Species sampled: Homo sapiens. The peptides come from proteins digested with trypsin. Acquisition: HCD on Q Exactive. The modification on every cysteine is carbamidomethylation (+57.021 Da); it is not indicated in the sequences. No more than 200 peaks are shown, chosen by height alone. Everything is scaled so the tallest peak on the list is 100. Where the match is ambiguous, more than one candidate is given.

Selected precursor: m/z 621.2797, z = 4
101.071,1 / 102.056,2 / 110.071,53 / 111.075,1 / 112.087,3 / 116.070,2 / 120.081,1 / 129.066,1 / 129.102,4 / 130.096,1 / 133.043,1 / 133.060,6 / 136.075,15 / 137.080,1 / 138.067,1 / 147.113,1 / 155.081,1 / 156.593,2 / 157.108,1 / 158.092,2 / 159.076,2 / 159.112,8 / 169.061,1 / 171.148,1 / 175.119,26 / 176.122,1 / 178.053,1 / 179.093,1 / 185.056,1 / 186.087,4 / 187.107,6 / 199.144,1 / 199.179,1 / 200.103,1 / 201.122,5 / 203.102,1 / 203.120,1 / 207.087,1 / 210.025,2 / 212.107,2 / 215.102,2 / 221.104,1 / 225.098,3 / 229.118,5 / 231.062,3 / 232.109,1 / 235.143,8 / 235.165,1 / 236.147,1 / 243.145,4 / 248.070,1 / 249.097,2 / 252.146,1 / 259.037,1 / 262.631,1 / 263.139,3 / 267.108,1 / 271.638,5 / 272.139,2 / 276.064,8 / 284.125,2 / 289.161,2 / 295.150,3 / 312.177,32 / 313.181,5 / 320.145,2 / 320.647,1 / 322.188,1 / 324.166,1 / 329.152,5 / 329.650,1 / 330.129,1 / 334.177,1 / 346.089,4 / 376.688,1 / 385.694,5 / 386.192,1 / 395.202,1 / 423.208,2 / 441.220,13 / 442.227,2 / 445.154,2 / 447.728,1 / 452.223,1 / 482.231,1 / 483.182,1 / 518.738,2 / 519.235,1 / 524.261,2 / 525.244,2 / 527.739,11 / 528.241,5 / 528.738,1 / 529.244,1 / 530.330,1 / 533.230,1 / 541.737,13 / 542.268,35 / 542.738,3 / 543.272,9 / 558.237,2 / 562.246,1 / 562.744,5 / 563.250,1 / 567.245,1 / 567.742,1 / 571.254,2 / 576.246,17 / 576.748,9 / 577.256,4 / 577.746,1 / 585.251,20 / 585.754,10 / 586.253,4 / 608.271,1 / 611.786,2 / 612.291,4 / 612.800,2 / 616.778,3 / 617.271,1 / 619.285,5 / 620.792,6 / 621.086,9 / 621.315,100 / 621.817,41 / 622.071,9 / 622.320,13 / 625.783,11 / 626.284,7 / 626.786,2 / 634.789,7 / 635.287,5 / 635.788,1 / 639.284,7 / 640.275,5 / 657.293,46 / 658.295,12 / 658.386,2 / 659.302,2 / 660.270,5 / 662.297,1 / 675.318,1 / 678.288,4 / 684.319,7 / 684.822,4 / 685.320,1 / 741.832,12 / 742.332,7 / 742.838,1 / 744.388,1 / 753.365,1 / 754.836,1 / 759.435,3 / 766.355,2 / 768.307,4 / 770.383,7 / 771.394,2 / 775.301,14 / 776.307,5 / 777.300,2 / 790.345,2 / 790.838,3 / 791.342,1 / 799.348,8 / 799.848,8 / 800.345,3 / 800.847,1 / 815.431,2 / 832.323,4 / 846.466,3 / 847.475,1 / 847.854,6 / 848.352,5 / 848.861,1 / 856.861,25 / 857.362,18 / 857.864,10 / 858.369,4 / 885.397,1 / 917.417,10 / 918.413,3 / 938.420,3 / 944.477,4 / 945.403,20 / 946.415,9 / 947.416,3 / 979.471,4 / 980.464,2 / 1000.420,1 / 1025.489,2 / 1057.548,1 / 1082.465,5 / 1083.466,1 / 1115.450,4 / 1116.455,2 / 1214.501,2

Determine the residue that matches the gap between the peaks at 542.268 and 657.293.
The gap amounts to 115.025; the matching residue is aspartate (D) at residue mass 115.027.

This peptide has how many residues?
The peptide has 21 residues.

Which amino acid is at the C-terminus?
R, arginine.

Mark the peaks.
175.119	y(1)
312.177	y(2)
156.593	y(2) 2+
441.220	y(3)
542.268	y(4)
271.638	y(4) 2+
657.293	y(5)
329.152	y(5) 2+
770.383	y(6)
385.694	y(6) 2+
885.397	y(7)
1000.420	y(8)
1115.450	y(9)
558.237	y(9) 2+
608.271	y(16) 3+
276.064	b(2)
660.270	b(5)
775.301	b(6)
832.323	b(7)
945.403	b(8)
1082.465	b(9)
541.737	b(9) 2+
585.251	b(10) 2+
634.789	b(11) 2+
684.319	b(12) 2+
741.832	b(13) 2+
799.348	b(14) 2+
533.230	b(14) 3+
856.861	b(15) 2+
157.108	y(1)-H2O
158.092	y(1)-NH3
295.150	y(2)-NH3
423.208	y(3)-H2O
212.107	y(3)-H2O 2+
524.261	y(4)-H2O
525.244	y(4)-NH3
262.631	y(4)-H2O 2+
639.284	y(5)-H2O
640.275	y(5)-NH3
320.145	y(5)-H2O 2+
376.688	y(6)-H2O 2+
576.246	b(10)-H2O 2+
625.783	b(11)-H2O 2+
675.318	b(12)-H2O 2+
790.345	b(14)-H2O 2+
790.838	b(14)-NH3 2+
847.854	b(15)-H2O 2+
248.070	a(2)
917.417	a(8)
616.778	prec-H2O 4+
159.112	int(SV-CO)
171.148	int(VV-CO)
187.107	int(SV)
199.144	int(VV)
201.122	int(VE-CO)
207.087	int(HS-H2O)
215.102	int(VD)
225.098	int(HS)
229.118	int(VE)
231.062	int(DD)
249.097	int(EH-H2O)
267.108	int(EH)
324.166	int(HSV)
330.129	int(VDD)
346.089	int(DDD)
395.202	int(GLHS)
445.154	int(VDDD)
483.182	int(DTEH)
102.056	imm(E)
110.071	imm(H)
112.087	imm(R-NH3)
133.043	imm(C(cam))
111.075	imm(H) 13C
176.122	y(1) 13C
272.139	y(4) 2+ 13C
313.181	y(2) 13C
320.647	y(5)-H2O 2+ 13C
329.650	y(5) 2+ 13C
386.192	y(6) 2+ 13C
442.227	y(3) 13C
543.272	y(4) 13C
576.748	b(10)-H2O 2+ 13C
585.754	b(10) 2+ 13C
586.253	b(10) 2+ 13C2
626.284	b(11)-H2O 2+ 13C
626.786	b(11)-H2O 2+ 13C2
635.287	b(11) 2+ 13C
635.788	b(11) 2+ 13C2
658.295	y(5) 13C
659.302	y(5) 13C2
684.822	b(12) 2+ 13C
685.320	b(12) 2+ 13C2
742.332	b(13) 2+ 13C
742.838	b(13) 2+ 13C2
776.307	b(6) 13C
791.342	b(14)-NH3 2+ 13C
799.848	b(14) 2+ 13C
800.345	b(14) 2+ 13C2
800.847	b(14) 2+ 13C3
848.352	b(15)-H2O 2+ 13C
848.861	b(15)-H2O 2+ 13C2
857.362	b(15) 2+ 13C
857.864	b(15) 2+ 13C2
858.369	b(15) 2+ 13C3
918.413	a(8) 13C
1083.466	b(9) 13C
1116.455	y(9) 13C

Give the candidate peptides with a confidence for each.
DCVERN(+0.98)GLHSVVDDDLDTEHR (confidence 0.98)

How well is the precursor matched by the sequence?
Calculated m/z: 621.2779; error: +2.8 ppm.

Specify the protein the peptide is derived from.
Extracellular serine/threonine protein kinase FAM20C (FAM20C, Q8IXL6), residues 559 to 579.

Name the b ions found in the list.
b2, b5, b6, b7, b8, b9, b10, b11, b12, b13, b14 and b15.

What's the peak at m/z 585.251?
The peak at m/z 585.251 is the ion b(10) 2+, which here means the first 10 residues (DCVERNGLHS), charge 2+.